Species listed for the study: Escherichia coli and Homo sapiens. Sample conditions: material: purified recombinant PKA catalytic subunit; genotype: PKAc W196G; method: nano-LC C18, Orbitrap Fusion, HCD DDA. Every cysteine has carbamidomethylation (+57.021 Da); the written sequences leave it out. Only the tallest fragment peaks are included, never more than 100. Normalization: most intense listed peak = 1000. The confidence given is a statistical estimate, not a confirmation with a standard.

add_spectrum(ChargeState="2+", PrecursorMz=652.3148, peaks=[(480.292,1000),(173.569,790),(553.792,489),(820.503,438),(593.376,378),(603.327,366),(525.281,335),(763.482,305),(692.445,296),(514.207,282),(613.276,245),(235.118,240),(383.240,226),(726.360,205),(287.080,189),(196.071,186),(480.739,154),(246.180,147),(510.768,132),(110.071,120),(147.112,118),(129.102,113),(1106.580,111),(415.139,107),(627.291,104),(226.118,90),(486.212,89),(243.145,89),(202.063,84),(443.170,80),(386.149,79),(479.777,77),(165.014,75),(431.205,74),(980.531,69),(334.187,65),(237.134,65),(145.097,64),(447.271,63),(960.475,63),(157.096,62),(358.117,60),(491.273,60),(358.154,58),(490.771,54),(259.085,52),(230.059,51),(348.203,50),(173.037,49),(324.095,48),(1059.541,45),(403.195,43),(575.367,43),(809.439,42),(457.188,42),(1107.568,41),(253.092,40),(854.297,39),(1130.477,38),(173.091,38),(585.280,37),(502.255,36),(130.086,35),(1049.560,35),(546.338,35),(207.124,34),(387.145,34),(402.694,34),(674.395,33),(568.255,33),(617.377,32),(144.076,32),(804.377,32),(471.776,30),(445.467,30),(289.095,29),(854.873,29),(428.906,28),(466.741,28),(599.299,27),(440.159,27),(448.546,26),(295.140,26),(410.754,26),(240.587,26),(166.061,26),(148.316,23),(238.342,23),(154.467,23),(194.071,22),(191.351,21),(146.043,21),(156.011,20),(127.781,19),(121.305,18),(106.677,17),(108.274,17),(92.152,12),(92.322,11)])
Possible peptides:
  VGS[Phospho]CGAVLPHVK - 99%
Order not fixed by the main ion series: V1-G2
Peak assignments:
  147.11 y1
  246.18 y2
  383.24 y3
  480.29 y4
  593.38 y5
  692.45 y6
  763.48 y7
  820.50 y8
  410.75 y8^2+
  980.53 y9
  490.77 y9^2+
  157.10 b2
  324.10 b3
  130.09 y1-NH3
  1049.56 y10-H3PO4
  525.28 y10-H3PO4^2+
  1106.58 y11-H3PO4
  553.79 y11-H3PO4^2+
  226.12 b3-H3PO4
  386.15 b4-H3PO4
  443.17 b5-H3PO4
  514.21 b6-H3PO4
  613.28 b7-H3PO4
  726.36 b8-H3PO4
  960.48 b10-H3PO4
  480.74 b10-H3PO4^2+
  1059.54 b11-H3PO4
  129.10 a2
  603.33 parent-H3PO4^2+
  207.12 internal PH-CO
  235.12 internal PH
  237.13 internal HV
  289.10 internal CGA
  334.19 internal PHV
  348.20 internal LPH
  447.27 internal VLPH
  110.07 Imm-H
  491.27 y9^2+ isotope
  1107.57 y11-H3PO4 isotope